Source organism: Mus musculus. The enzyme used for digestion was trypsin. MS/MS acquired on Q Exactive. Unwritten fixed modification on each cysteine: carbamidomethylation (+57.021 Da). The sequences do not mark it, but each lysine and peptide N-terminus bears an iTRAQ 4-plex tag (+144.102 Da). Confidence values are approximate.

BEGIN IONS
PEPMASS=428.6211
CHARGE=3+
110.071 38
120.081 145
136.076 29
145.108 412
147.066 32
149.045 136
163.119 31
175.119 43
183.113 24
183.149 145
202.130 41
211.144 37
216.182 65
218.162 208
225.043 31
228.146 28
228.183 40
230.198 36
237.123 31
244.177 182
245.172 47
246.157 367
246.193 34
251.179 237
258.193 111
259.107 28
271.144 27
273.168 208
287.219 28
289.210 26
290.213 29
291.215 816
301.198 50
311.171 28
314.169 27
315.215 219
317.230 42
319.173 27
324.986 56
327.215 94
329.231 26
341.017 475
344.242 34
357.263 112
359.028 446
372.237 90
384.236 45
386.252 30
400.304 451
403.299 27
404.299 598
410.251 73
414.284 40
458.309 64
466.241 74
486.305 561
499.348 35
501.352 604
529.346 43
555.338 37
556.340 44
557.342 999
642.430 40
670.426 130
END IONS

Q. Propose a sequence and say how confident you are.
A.
- VLEALLPLK	99%

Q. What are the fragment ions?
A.
  557.342 b4
  291.215 y1
  501.352 y3
  404.299 y2
  486.305 b3
  145.108 intact tag
  251.179 y3++
  244.177 b1
  183.149 int LP-CO
  670.426 b5
  357.263 b2
  216.182 a1
  458.309 a3
  529.346 a4
  642.430 p++
  211.144 int LP
  314.169 int LEA